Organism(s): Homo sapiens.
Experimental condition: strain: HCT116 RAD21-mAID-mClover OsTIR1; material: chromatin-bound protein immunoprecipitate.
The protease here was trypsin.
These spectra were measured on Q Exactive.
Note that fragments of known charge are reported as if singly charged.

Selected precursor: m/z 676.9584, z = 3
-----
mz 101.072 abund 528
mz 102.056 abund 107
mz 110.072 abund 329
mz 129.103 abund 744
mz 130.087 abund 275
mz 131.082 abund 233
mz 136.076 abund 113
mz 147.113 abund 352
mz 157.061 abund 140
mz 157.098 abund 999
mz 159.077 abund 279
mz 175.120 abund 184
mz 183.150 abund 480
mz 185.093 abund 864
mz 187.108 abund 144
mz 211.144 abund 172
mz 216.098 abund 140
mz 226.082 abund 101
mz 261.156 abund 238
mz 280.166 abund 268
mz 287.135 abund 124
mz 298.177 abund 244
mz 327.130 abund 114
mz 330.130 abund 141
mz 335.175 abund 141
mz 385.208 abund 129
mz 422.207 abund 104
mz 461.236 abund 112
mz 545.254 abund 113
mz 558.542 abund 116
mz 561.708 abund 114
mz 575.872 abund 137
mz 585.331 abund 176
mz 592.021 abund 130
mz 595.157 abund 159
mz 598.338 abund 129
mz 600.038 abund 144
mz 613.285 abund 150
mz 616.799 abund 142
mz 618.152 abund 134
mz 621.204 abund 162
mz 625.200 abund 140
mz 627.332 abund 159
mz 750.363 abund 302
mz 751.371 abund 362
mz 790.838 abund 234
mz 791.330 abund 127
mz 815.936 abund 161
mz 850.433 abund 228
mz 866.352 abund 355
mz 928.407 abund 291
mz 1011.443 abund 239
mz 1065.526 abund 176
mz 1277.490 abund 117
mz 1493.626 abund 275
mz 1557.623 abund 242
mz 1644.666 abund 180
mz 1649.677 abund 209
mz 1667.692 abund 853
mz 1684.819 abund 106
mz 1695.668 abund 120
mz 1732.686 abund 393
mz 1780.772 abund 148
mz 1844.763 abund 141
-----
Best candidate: SPISSGSGGSHM(ox)SGTSSSSGMK
Confidence in the match: 0.90
PTMs: oxidation on M12; Elemental formula: C77H129N25O35S2; Theoretical neutral mass: 2027.8524 Da; Precursor error: +0.5 ppm; Intensity explained: 47%
Matched peaks:
y1: 147.113
y3: 335.175
y4: 422.207
y10: 928.407
y17: 1557.623
y18: 1644.666
y19^2+: 866.352
y20: 1844.763
b2: 185.093
b3: 298.177
b4: 385.208
y1-H2O: 129.103
y1-NH3: 130.087
y11-CH4SO: 1011.443
y17-CH4SO: 1493.626
y19-CH4SO: 1667.692
y20-CH4SO: 1780.772
b3-H2O: 280.166
a2: 157.098
imm H: 110.072